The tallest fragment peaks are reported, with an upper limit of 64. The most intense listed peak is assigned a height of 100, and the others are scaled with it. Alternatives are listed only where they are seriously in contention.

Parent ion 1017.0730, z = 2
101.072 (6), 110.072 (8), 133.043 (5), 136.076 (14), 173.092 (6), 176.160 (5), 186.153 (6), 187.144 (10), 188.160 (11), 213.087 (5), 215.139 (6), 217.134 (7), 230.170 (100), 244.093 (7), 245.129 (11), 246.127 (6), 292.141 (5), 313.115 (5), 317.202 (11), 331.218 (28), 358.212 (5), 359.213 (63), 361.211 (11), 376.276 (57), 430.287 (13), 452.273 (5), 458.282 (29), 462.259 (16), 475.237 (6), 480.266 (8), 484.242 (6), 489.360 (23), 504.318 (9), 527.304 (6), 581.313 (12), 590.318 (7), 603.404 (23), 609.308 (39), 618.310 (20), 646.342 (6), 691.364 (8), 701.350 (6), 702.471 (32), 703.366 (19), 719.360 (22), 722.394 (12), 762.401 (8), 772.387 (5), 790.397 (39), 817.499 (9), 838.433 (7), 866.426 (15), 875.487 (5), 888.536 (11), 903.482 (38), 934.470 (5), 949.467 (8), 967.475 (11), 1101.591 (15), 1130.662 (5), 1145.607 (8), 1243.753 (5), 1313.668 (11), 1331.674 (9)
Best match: (tmt)-EVC(cam)TALLEADVNIK(tmt)
Confidence in the match: high
Mods: a TMT 6/10/11-plex tag on the N-terminus, carbamidomethylation on C3 and a TMT 6/10/11-plex tag on K14 | Monoisotopic mass: 2032.1280 Da | Error: +1.7 ppm | Share of listed intensity explained: 63% | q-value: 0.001 | Order not shown by the fragments: L7-E8
Fragment annotation: y1 at 376.276, y2 at 489.360, y3 at 603.404, y4 at 702.471, y5 at 817.499, y6 at 888.536, y8 at 1130.662, y9 at 1243.753, b1 at 359.213, b2 at 458.282, b3 at 618.310, b4 at 719.360, b5 at 790.397, b6 at 903.482, b8 at 1145.607, b10 at 1331.674, b4-H2O at 701.350, b5-H2O at 772.387, b10-H2O at 1313.668, a1 at 331.218, a2 at 430.287, a3 at 590.318, a4 at 691.364, a5 at 762.401, a6 at 875.487, int. TA at 173.092, immonium C(cam) at 133.043, intact tag at 230.170

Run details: Taxonomy: Mus musculus. Sample details: strain: C57BL/6 background; material: tibialis anterior muscle; health: mixed: healthy and Duchenne muscular dystrophy models; multiplexed genotypes: wild type, mdx, mdx52 (3 mice each); fraction: IEF fraction 26. enzyme=trypsin. For these measurements the instrument was Q Exactive and fragmentation was done by HCD.